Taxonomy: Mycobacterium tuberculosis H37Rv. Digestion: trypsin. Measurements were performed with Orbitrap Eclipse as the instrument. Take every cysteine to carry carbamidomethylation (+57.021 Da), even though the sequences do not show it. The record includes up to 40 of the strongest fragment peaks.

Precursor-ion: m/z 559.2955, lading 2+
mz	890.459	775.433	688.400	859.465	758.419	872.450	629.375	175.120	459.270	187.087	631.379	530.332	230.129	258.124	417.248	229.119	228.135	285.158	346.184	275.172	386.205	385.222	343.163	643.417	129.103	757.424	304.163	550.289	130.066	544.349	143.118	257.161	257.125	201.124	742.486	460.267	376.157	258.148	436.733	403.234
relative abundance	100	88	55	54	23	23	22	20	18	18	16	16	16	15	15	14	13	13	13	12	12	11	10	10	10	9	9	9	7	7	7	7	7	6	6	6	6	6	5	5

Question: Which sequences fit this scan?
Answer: {"GGLDSGTLLER": "99%"}

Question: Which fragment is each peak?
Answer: y1 at 175.120, LD-CO internal at 201.124, b3 at 228.135, LD internal at 229.119, y2 at 304.163, b4 at 343.163, y3 at 417.248, y8-H2O++ at 436.733, y4 at 530.332, prec-H2O++ at 550.289, y5 at 631.379, y6 at 688.400, y7-H2O at 757.424, y7 at 775.433, y8-H2O at 872.450, y8 at 890.459
Likely interfering peptide: AWTEAVIGNR, charge 2, m/z 558.80; its peaks: b2 at 258.124, y3 at 346.184, y4 at 459.270, y6 at 629.375, y7 at 758.419, y8 at 859.465